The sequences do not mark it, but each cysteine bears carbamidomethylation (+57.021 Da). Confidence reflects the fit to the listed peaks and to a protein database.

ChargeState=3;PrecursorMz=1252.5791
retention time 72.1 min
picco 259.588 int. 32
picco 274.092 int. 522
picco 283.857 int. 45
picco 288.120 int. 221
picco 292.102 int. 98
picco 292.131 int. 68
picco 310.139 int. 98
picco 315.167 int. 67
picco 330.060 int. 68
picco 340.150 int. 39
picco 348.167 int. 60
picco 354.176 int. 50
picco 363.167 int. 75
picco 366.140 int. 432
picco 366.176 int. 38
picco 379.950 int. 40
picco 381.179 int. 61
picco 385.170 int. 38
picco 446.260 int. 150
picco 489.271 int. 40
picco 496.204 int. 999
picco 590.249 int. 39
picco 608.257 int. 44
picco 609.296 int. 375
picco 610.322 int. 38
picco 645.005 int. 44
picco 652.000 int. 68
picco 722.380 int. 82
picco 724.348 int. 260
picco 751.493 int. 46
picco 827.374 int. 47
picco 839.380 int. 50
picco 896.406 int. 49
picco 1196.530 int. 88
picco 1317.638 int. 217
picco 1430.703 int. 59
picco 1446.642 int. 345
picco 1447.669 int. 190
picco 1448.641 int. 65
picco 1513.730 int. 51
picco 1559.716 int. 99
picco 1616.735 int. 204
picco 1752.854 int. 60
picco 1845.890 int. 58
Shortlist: {"EPTADLLDEKPQQSDETELGISYDEIDDYLEGK": "about even, 60%", "none of these": "about even, 40%"}
Identified fragments:
- int TAD, 288.120
- b3-H2O, 310.139
- y3-H2O, 315.167
- int PQQ, 354.176
- b4-H2O, 381.179
- int PTAD, 385.170
- y4, 446.260
- b5-H2O, 496.204
- y10-NH3++, 590.249
- b6-H2O, 609.296
- b7-H2O, 722.380
- y6, 724.348
- y7, 839.380
- y10, 1196.530
- y12, 1446.642
- y13, 1559.716
- y14, 1616.735

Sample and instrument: Experimental condition: organism: Bacillus sp. Peptides were produced with trypsin as the protease.